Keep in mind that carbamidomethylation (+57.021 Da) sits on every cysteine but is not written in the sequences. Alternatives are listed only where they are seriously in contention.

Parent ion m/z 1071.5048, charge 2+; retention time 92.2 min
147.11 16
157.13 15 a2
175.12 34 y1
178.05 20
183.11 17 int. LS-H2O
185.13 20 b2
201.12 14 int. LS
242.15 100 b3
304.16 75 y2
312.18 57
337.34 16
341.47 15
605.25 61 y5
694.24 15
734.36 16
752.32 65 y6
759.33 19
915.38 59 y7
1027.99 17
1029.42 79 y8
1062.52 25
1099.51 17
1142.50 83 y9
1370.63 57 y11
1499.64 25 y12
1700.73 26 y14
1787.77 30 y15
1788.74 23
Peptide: ALGLSSNEDILNYFGEDER
Conf.: confident
Close rivals: -
Molecular formula: C92H140N24O35; Error: +1.8 ppm; Order taken from the database: A1-L2, S6-N7, D9-I10, G15-D17

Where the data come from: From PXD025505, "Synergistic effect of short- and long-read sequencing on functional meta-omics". The digestion used trypsin. What were the spectra measured on? Q Exactive HF.